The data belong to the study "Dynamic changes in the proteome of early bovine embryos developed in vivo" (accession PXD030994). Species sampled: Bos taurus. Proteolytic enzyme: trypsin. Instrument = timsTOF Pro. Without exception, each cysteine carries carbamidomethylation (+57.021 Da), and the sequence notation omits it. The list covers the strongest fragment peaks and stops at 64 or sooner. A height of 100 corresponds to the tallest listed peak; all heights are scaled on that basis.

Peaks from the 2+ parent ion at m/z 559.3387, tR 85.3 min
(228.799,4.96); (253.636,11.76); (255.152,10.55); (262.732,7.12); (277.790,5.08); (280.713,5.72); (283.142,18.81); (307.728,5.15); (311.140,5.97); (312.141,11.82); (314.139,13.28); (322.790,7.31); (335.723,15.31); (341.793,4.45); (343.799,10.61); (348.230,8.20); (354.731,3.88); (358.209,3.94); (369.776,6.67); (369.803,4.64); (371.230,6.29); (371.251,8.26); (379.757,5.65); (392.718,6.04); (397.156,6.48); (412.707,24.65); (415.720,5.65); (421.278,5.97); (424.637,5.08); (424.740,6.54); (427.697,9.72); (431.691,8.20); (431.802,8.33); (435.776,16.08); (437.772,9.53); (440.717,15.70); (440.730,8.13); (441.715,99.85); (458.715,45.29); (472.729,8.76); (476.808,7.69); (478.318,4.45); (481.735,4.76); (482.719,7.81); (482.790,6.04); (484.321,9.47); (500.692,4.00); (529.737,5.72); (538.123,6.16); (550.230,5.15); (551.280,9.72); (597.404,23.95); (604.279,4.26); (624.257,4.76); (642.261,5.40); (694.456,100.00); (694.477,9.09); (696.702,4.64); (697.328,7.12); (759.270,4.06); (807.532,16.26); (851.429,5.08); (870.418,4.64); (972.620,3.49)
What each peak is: 283.142 [a2+], 311.140 [b2+], 484.321 [y4+], 597.404 [y5+], 694.456 [y6+], 807.532 [y7+]
Sequences that fit: {"FYLPILVPR": "firm, 99%"}
Modifications: none
Formula: C57H88N12O11
Calculated mass: 1116.6696 Da
Precursor error: -6.0 ppm
Cleavages seen: 4 of 8
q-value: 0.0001
Source protein: Glycosyltransferase 8 domain-containing protein 1 (GLT8D1, Q5E9E7)
Protein positions: 155-163
Measured neutral mass: 1116.663 Da